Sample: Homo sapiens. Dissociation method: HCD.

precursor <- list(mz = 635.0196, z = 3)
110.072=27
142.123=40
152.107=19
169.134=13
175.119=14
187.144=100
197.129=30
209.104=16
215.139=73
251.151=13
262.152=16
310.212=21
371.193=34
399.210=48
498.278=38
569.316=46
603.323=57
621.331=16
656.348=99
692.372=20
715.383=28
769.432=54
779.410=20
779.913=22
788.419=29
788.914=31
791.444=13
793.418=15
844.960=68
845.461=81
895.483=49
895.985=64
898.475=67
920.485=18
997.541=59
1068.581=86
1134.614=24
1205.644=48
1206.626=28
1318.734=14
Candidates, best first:
#1 LTLEQLHAVEISAVHSR (0.99)
Formula: C83H139N25O26; Mass error: +2.4 ppm; Bond coverage: 15 of 16; From protein: Tudor-interacting repair regulator protein (NUDT16L1, Q9BRJ7); Species: Homo sapiens; Neutral mass: 1902.037 Da
Assignments:
- 187.144: a2
- 656.348: y6
- 1068.581: y10
- 845.461: y15 2+ iso1
- 215.139: b2
- 844.960: y15 2+
- 898.475: y8
- 895.985: y16 2+ iso1
- 997.541: y9
- 603.323: y11 2+
- 769.432: y7
- 895.483: y16 2+
- 1205.644: y11
- 399.210: y3
- 569.316: y5
- 498.278: y4
- 371.193: int. LEQ
- 788.914: y14 2+ iso1
- 197.129: b2-H2O
- 788.419: y14 2+
- 715.383: y13-NH3 2+
- 110.072: Imm-H
- 1134.614: b10
- 779.913: y14-H2O 2+ iso1
- 310.212: b3-H2O
- 779.410: y14-H2O 2+
- 209.104: int. HA
- 262.152: y2
- 175.119: y1
- 1318.734: y12
- 251.151: int. LH